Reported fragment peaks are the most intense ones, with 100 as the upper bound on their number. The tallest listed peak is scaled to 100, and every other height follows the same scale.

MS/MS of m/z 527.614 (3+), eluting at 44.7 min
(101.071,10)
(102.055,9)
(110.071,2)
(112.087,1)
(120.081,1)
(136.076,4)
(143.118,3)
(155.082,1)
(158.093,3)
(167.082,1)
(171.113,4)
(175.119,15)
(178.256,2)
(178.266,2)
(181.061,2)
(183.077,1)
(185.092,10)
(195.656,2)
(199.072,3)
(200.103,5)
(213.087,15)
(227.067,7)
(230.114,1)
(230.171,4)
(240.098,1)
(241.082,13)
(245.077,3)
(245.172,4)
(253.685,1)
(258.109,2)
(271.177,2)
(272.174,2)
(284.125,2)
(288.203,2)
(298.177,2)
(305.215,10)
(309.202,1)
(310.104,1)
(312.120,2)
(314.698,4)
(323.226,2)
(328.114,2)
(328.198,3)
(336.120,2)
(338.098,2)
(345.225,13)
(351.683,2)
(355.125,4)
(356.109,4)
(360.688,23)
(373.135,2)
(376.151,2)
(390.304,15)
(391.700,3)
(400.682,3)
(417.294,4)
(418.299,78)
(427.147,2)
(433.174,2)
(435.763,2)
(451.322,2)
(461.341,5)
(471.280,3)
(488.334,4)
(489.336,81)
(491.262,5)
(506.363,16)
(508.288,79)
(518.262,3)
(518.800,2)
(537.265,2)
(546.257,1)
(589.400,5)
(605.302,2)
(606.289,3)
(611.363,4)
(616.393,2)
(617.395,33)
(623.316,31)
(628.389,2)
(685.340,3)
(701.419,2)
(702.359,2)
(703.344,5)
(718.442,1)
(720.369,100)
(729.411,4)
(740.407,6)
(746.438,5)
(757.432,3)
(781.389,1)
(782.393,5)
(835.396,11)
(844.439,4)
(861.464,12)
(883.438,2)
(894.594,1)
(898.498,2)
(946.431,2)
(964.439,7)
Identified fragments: 175.119 [y1] | 288.203 [y2] | 345.225 [y3] | 508.288 [y4] | 623.316 [y5] | 720.369 [y6] | 360.688 [y6++] | 835.396 [y7] | 964.439 [y8] | 418.299 [b1] | 489.336 [b2] | 617.395 [b3] | 746.438 [b4] | 861.464 [b5] | 158.093 [y1-NH3] | 271.177 [y2-NH3] | 328.198 [y3-NH3] | 491.262 [y4-NH3] | 605.302 [y5-H2O] | 606.289 [y5-NH3] | 702.359 [y6-H2O] | 703.344 [y6-NH3] | 351.683 [y6-H2O++] | 946.431 [y8-H2O] | 729.411 [b4-NH3] | 844.439 [b5-NH3] | 390.304 [a1] | 461.341 [a2] | 589.400 [a3] | 718.442 [a4] | 143.118 [internal GL-CO] | 171.113 [internal GL] | 185.092 [internal DP-CO] | 200.103 [internal AQ] | 213.087 [internal DP] | 227.067 [internal ED-H2O] | 230.114 [internal QE-CO] | 240.098 [internal QE-H2O] | 245.077 [internal ED] | 258.109 [internal QE] | 328.114 [internal DPD] | 336.120 [internal DYG] | 355.125 [internal QED-H2O] | 373.135 [internal QED] | 376.151 [internal PDY] | 433.174 [internal PDYG] | 546.257 [internal PDYGL] | 101.071 [Imm-Q] | 102.055 [Imm-E] | 112.087 [Imm-R-NH3] | 136.076 [Imm-Y] | 305.215 [cleaved tag]
Possible sequences:
1) [+304.2071]-LAQEDPDYGLR [99%]
Mods: a TMTpro tag on the N-terminus | Formula: C63[13C]7H110N16[15N]2O23 | Theoretical neutral mass: 1579.8167 Da | Share of listed intensity explained: 82% | Bond coverage: 10 of 10 | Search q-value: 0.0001 | Observed mass: 1579.820 Da | Stretches of unproven order: none

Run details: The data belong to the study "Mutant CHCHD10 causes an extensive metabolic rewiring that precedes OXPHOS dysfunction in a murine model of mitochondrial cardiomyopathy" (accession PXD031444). Sample from Mus musculus. Experimental condition: material: heart. The peptides come from proteins digested with trypsin. The instrument was Orbitrap Fusion Lumos, and the fragmentation method was HCD.